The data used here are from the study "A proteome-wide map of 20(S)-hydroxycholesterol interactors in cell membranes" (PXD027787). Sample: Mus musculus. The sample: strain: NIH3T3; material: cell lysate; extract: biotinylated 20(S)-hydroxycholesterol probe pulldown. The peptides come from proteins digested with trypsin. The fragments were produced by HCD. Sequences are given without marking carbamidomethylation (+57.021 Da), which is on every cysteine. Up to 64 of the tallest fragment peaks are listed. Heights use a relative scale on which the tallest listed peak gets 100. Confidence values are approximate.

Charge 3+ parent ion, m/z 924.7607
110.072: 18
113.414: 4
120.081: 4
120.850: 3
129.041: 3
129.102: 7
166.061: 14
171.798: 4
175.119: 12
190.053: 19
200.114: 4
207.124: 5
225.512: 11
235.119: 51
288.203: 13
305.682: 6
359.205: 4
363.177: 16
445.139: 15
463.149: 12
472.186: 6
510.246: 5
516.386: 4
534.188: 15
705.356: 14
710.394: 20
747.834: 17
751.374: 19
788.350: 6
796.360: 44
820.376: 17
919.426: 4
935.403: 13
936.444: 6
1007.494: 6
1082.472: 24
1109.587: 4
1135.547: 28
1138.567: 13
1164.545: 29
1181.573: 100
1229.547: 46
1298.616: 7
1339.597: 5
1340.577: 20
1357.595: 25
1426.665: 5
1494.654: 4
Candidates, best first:
* (+43.01)-RVPVSQPGMADPHQFFDDTSSAPSR | 0.75
* none of these | 0.25
Identified fragments:
- y1, 175.12
- y3, 359.21
- y7, 705.36
- y8, 820.38
- y9, 935.40
- y10, 1082.47
- y11, 1229.55
- y12, 1357.60
- y13, 1494.65
- y13++, 747.83
- y14++, 796.36
- b1, 200.11
- b6, 710.39
- b11, 1181.57
- y12-H2O, 1339.60
- y12-NH3, 1340.58
- b11-NH3, 1164.55
- PH-CO internal, 207.12
- PH internal, 235.12
- PHQ internal, 363.18
- PGMAD internal, 472.19
- PHQF internal, 510.25
- imm(H), 110.07
- imm(F), 120.08